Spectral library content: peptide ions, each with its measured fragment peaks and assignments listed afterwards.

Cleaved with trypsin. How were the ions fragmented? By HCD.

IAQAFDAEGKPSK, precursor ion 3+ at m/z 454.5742
(831.417,7) <y8>
(716.392,8) <y7>
(682.312,13)
(554.257,9)
(516.312,7) <y5>
(334.140,8) <int. AFD>
(331.198,31) <y3>
(313.188,6) <b3>
(276.167,50)
(271.140,8) <int. AQA>
(265.119,7)
(263.103,14)
(234.145,13) <y2>
(200.104,30)
(191.119,16)
(187.072,7)
(186.124,22)
(185.129,11) <b2>
(183.077,16)
(182.093,8)
(175.119,26)
(173.129,7)
(172.108,12)
(166.051,7)
(159.077,7)
(158.093,6)
(157.134,27) <a2>
(155.082,15)
(147.113,21) <y1>
(143.118,8)
(140.144,7)
(136.076,39)
(130.087,18) <y1-NH3>
(130.066,7)
(129.103,72) <y1-H2O>
(120.081,100) <Imm-F>
(115.087,6)
(110.072,65)
(102.056,18) <Imm-E>
(101.072,36) <Imm-Q>
How sure: 99%

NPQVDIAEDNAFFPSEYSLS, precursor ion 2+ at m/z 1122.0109
(1167.515,35) <b11>
(982.439,25) <b9>
(929.415,24) <y8>
(868.404,18)
(867.415,16) <b8>
(782.349,56) <y7>
(738.372,24) <b7>
(729.301,16)
(677.310,18) <int. PSEYSL>
(667.337,39) <b6>
(659.298,33)
(650.314,20) <b6-NH3>
(649.320,21) <b6-H2O>
(584.261,21)
(564.224,34) <int. PSEYS>
(554.248,44) <b5>
(553.294,22) <int. PQVDI>
(546.214,40)
(537.227,22) <b5-NH3>
(528.203,16)
(501.190,17)
(478.222,16)
(477.194,59) <int. PSEY>
(461.197,16) <int. FPSE>
(449.204,33)
(440.210,68) <int. PQVD>
(439.225,32) <b4>
(380.142,22) <int. SEY>
(362.131,22) <int. SEY-H2O>
(340.158,45) <b3>
(325.183,31) <int. PQV>
(323.130,20) <b3-NH3>
(314.131,99) <int. PSE>
(296.121,100) <int. PSE-H2O>
(226.116,41)
(201.121,25) <y2-H2O>
(185.090,40)
(173.127,24)
(167.080,36)
(157.096,16)
How sure: 99%

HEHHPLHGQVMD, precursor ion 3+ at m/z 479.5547
(807.395,6)
(751.359,22) <b6>
(723.373,5) <a6>
(604.356,5)
(586.788,7) <b10++>
(572.793,15)
(541.225,35) <b4>
(537.256,90) <b9++>
(533.285,14) <int. PLHGQ>
(523.259,32)
(513.232,8) <a4>
(481.740,33)
(473.227,45) <b8++>
(459.727,5)
(444.715,21) <b7++>
(432.163,14)
(430.717,13)
(404.165,7) <b3>
(386.157,35) <b3-H2O>
(376.522,16)
(362.188,6)
(358.505,15)
(349.173,28)
(343.500,5)
(336.167,6)
(323.147,20) <int. HGQ>
(321.494,32)
(275.125,7) <int. HH>
(267.109,38) <b2>
(265.085,17) <y2>
(258.100,6)
(249.098,7) <b2-H2O>
(239.115,6) <a2>
(138.066,5)
(134.045,29) <y1>
(129.102,5)
(116.034,5) <y1-H2O>
(110.072,100) <Imm-H>
(104.053,88) <Imm-M>
(101.071,14) <Imm-Q>
How sure: 99%